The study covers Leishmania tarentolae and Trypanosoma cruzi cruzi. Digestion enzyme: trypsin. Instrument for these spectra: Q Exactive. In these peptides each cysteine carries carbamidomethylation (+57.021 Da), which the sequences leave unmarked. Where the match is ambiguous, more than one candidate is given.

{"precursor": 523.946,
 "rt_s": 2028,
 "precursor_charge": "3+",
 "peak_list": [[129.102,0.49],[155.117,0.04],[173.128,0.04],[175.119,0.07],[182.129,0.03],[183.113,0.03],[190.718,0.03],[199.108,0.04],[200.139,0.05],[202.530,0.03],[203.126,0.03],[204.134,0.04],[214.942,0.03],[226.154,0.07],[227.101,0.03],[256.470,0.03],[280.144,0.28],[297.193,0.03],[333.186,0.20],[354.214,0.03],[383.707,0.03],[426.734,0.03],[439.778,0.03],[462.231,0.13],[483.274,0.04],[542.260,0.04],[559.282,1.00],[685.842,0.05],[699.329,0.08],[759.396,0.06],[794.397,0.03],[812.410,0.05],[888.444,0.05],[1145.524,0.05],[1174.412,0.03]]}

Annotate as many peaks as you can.
175.119,y1 +R
333.186,y3 +TG
462.231,y4 +E
559.282,y5 +P
280.144,y5++
759.396,y7 +SL
888.444,y8 +E
1145.524,y10 +QE
685.842,y12++ +PK
200.139,b2 +KA
297.193,b3 +P
542.260,y5-NH3
182.129,b2-H2O
183.113,b2-NH3
794.397,b7-NH3
199.108,int(PE-CO)
226.154,int(PK)
227.101,int(PE)
354.214,int(PKQ)
699.329,int(PKQEES)

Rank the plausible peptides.
KAPKQEESLPETGR, 0.99

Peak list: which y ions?
y1, y3, y4, y5, y7, y8, y10 and y12.

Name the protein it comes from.
RNA helicase (ECC02_002553, A0A7J6YC76, Trypanosoma cruzi), residues 2142 to 2155.